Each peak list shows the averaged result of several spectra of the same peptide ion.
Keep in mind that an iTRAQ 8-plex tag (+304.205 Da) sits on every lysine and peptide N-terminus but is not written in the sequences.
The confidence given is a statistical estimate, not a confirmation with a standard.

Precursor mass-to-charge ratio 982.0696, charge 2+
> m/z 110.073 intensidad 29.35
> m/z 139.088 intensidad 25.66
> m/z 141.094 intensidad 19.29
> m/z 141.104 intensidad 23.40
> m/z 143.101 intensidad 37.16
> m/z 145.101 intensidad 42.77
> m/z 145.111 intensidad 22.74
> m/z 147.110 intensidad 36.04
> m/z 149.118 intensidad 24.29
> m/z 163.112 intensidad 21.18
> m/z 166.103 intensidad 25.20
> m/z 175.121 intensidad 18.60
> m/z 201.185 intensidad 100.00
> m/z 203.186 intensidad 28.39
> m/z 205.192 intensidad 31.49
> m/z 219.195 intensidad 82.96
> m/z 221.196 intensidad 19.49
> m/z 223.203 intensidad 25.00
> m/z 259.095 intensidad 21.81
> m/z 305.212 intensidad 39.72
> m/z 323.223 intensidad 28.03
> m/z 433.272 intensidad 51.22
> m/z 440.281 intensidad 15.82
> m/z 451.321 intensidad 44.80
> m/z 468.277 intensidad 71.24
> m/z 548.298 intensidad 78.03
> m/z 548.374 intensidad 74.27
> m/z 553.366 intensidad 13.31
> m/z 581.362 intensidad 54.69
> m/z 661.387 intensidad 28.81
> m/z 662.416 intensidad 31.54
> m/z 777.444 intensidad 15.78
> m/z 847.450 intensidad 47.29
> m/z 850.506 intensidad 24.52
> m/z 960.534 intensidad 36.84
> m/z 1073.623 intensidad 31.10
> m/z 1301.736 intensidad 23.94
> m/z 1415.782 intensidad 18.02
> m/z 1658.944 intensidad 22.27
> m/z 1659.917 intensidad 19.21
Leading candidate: QDIGEILIDNPK - confident, 99%
Formula: C73[13C]14H147N21[15N]2O27; Matched intensity: 37%; Backbone bonds with an ion: 10 of 11; Protein match: Ribonuclease E (rne, P21513); Residues: 224-235; Taxon: Escherichia coli; Residues the ladder does not order: G4-E5
Annotated peaks:
> m/z 110.073 intensidad 29.35 (unassigned)
> m/z 139.088 intensidad 25.66 (unassigned)
> m/z 141.094 intensidad 19.29 (unassigned)
> m/z 141.104 intensidad 23.40 (unassigned)
> m/z 143.101 intensidad 37.16 (unassigned)
> m/z 145.101 intensidad 42.77 (unassigned)
> m/z 145.111 intensidad 22.74 (unassigned)
> m/z 147.110 intensidad 36.04 (unassigned)
> m/z 149.118 intensidad 24.29 (unassigned)
> m/z 163.112 intensidad 21.18 (unassigned)
> m/z 166.103 intensidad 25.20 (unassigned)
> m/z 175.121 intensidad 18.60 (unassigned)
> m/z 201.185 intensidad 100.00 (unassigned)
> m/z 203.186 intensidad 28.39 (unassigned)
> m/z 205.192 intensidad 31.49 (unassigned)
> m/z 219.195 intensidad 82.96 (unassigned)
> m/z 221.196 intensidad 19.49 (unassigned)
> m/z 223.203 intensidad 25.00 (unassigned)
> m/z 259.095 intensidad 21.81 (unassigned)
> m/z 305.212 intensidad 39.72 (intact tag)
> m/z 323.223 intensidad 28.03 (unassigned)
> m/z 433.272 intensidad 51.22 (b1)
> m/z 440.281 intensidad 15.82 (unassigned)
> m/z 451.321 intensidad 44.80 (y1)
> m/z 468.277 intensidad 71.24 (unassigned)
> m/z 548.298 intensidad 78.03 (b2)
> m/z 548.374 intensidad 74.27 (y2)
> m/z 553.366 intensidad 13.31 (unassigned)
> m/z 581.362 intensidad 54.69 (unassigned)
> m/z 661.387 intensidad 28.81 (b3)
> m/z 662.416 intensidad 31.54 (y3)
> m/z 777.444 intensidad 15.78 (y4)
> m/z 847.450 intensidad 47.29 (b5)
> m/z 850.506 intensidad 24.52 (unassigned)
> m/z 960.534 intensidad 36.84 (b6)
> m/z 1073.623 intensidad 31.10 (b7)
> m/z 1301.736 intensidad 23.94 (b9)
> m/z 1415.782 intensidad 18.02 (b10)
> m/z 1658.944 intensidad 22.27 (unassigned)
> m/z 1659.917 intensidad 19.21 (unassigned)

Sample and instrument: Source organism: Escherichia coli. Fragmentation by HCD.